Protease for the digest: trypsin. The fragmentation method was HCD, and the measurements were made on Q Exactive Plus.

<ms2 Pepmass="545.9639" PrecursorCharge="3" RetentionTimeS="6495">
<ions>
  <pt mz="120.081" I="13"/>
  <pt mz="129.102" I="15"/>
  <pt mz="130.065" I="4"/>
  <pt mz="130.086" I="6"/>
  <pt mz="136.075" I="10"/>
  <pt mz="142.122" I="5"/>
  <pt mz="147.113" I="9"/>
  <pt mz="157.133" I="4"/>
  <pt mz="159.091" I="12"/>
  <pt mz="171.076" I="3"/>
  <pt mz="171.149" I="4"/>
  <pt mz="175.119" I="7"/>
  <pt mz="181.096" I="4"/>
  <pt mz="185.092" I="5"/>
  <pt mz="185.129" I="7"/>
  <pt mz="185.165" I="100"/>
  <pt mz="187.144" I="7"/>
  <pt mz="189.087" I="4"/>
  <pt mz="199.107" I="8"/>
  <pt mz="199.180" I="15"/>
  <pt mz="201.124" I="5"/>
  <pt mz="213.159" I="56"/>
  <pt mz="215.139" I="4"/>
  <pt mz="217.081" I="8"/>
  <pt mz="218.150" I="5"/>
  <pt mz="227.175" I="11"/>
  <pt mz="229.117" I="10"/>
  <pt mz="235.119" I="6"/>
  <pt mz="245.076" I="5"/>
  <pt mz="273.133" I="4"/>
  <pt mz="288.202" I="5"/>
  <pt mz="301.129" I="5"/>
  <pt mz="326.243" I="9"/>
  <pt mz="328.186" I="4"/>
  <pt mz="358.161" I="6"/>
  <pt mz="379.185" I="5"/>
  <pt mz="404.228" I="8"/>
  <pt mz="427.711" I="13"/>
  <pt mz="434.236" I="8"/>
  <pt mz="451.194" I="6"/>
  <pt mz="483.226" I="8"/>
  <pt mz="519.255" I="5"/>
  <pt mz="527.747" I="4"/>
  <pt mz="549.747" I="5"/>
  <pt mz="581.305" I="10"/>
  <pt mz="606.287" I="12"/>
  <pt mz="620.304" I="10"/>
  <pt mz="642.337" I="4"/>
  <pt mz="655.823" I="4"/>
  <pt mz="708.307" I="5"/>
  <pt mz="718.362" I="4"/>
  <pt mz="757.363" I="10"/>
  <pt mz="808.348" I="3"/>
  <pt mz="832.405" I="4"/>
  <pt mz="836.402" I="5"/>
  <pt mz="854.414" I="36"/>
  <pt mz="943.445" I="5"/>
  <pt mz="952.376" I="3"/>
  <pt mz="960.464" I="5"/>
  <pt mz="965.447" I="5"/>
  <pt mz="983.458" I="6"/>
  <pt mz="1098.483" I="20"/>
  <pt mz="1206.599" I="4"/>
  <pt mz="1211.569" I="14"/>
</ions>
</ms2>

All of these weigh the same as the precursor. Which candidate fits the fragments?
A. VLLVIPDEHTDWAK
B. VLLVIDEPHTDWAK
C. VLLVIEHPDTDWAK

Result: B, VLLVIDEPHTDWAK.

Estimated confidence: very high, 99%
Fragment assignments: 129.102 = y1-18, 130.086 = y1-17, 147.113 = y1, 159.091 = immonium W, 185.165 = a2, 189.087 = TD-28 internal, 199.180 = LL-28 internal, 201.124 = y2-17, 213.159 = b2, 217.081 = TD internal, 218.150 = y2, 227.175 = LL internal, 229.117 = ID internal, 235.119 = PH internal, 245.076 = DE internal, 326.243 = b3, 328.186 = VID internal, 358.161 = IDE internal, 379.185 = y6^2, 404.228 = y3, 427.711 = y7^2, 451.194 = PHTD internal, 483.226 = y8-18^2, 519.255 = y4, 549.747 = y9^2, 606.287 = y10^2, 620.304 = y5, 655.823 = y11^2, 708.307 = PHTDWA internal, 757.363 = y6, 836.402 = y7-18, 854.414 = y7, 965.447 = y8-18, 983.458 = y8, 1098.483 = y9, 1211.569 = y10